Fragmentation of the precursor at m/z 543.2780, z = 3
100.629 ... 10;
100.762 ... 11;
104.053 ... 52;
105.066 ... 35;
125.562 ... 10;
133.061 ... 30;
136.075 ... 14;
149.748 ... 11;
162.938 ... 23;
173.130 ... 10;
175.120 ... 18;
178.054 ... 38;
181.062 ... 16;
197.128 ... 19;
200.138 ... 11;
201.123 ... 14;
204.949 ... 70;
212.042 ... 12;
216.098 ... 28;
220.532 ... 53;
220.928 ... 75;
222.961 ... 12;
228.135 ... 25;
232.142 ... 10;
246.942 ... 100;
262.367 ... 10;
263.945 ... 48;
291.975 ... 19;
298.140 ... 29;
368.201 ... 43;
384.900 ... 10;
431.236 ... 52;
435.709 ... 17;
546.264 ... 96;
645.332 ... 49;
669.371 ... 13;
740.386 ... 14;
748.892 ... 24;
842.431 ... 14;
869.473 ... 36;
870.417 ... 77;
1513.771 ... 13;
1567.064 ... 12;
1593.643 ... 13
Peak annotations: y1 +R at 175.120, y2 +G at 232.142, y4 +AQ at 431.236, y5 +D at 546.264, y6 +V at 645.332, y14(2+) at 748.892, b8 at 870.417, b8(2+) at 435.709, y14-17(2+) at 740.386, imm. M at 104.053
Match: MPVREGAEIVDAQGR [very high, 99%]
Modifications: none
Molecular formula: C67H114N22O23S
Share of listed intensity explained: 32%
Precursor neutral mass: 1626.812 Da
Order taken from the database: P2-E8, A12-Q13

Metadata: The protease used was trypsin. The data come from Orbitrap Fusion. These are deconvoluted peaks, so an ion of higher charge, the precursor included, can appear at its 1+ m/z.